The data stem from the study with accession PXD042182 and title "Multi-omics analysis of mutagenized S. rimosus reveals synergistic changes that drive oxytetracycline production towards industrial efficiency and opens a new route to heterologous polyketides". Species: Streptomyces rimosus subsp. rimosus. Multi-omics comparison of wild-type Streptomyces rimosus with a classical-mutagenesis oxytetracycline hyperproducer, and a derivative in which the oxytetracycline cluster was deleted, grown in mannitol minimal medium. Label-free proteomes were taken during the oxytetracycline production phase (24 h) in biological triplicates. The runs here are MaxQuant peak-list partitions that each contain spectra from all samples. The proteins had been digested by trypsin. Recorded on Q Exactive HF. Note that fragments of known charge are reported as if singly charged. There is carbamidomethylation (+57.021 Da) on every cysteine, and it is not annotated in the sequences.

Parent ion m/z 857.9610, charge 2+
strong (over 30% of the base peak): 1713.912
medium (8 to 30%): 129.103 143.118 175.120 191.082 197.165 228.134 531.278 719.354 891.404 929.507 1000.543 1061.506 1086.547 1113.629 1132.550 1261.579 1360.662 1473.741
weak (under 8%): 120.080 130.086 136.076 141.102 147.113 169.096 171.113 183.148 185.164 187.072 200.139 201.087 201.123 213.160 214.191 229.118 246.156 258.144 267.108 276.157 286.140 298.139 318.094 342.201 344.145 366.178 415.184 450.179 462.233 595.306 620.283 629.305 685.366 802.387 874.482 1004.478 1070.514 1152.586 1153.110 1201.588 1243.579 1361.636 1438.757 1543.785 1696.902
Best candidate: KILVEAGIGDVAVCDR
Conf.: very high, 99%
Modified residues: only the fixed ones | Molecular formula: C73H127N21O24S | Precursor error: -0.5 ppm | Backbone bonds with an ion: 11 of 15 | Organism: Streptomyces rimosus | Precursor neutral mass: 1713.907 Da | Peptide ends: one end was not made by the enzyme | Order not fixed by the main ion series: K1-I2, G9-D10, A12-V13, C14-D15
Peak identities:
y_1: 175.120
a_2: 214.191
int GIG: 228.134
int IGD: 286.140
int LVE: 342.201
y_3: 450.179
y_5: 620.283
y_6: 719.354
y_8: 891.404
y_9: 1004.478
y_10: 1061.506
y_11: 1132.550
y_12-H2O: 1243.579
y_12: 1261.579
y_13: 1360.662
y_14: 1473.741